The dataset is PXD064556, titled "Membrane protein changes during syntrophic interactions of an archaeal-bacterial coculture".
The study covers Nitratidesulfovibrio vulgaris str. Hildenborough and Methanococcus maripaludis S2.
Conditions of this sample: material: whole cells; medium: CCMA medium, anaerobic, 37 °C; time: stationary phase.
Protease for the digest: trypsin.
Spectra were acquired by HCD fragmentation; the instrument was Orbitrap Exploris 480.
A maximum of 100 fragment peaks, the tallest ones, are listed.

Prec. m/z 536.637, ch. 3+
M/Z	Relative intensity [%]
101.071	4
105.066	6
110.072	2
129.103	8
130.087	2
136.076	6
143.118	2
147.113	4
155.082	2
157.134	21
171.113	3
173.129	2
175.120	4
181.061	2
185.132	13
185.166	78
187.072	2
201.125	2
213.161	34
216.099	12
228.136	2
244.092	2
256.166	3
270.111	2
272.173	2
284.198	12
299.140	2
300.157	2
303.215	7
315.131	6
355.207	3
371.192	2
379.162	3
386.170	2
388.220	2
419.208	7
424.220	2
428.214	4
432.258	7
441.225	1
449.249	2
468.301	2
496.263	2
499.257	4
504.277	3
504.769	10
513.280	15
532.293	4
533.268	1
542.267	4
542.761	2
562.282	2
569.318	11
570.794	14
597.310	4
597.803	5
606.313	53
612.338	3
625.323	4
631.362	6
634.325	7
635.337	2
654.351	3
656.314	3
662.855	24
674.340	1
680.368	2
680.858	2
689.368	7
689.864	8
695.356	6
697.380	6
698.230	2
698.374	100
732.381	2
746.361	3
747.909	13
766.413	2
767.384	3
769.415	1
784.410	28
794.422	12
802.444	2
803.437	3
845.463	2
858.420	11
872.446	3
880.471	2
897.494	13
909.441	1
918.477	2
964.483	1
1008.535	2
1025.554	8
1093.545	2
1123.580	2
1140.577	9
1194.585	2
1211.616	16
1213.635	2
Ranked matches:
1) LVAIADQLSQHERK [99%]
Modifications: none; Molecular formula: C69H118N22O22; Share of listed intensity explained: 75%; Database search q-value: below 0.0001; Protein: Ribonuclease R (rnr, Q728Y5); Position in protein: 596-609; Measured neutral mass: 1606.889 Da; Stretches of unproven order: none
Peak annotations: 147.113 [y_1] | 303.215 [y_2] | 432.258 [y_3] | 569.318 [y_4] | 697.380 [y_5] | 784.410 [y_6] | 897.494 [y_7] | 449.249 [y_7(2+)] | 1025.554 [y_8] | 513.280 [y_8(2+)] | 1140.577 [y_9] | 570.794 [y_9(2+)] | 1211.616 [y_10] | 606.313 [y_10(2+)] | 662.855 [y_11(2+)] | 698.374 [y_12(2+)] | 747.909 [y_13(2+)] | 213.161 [b_2] | 284.198 [b_3] | 129.103 [y_1-H2O] | 130.087 [y_1-NH3] | 767.384 [y_6-NH3] | 880.471 [y_7-NH3] | 1008.535 [y_8-NH3] | 504.277 [y_8-H2O(2+)] | 504.769 [y_8-NH3(2+)] | 562.282 [y_9-NH3(2+)] | 1194.585 [y_10-NH3] | 597.310 [y_10-H2O(2+)] | 597.803 [y_10-NH3(2+)] | 689.368 [y_12-H2O(2+)] | 689.864 [y_12-NH3(2+)] | 185.166 [a_2] | 143.118 [internal VA-CO] | 171.113 [internal VA] | 173.129 [internal LS-CO] | 187.072 [internal AD] | 201.125 [internal LS] | 216.099 [internal SQ] | 244.092 [internal DQ] | 256.166 [internal AIA] | 300.157 [internal IAD] | 315.131 [internal ADQ] | 371.192 [internal AIAD] | 428.214 [internal IADQ] | 101.071 [Imm-Q] | 110.072 [Imm-H]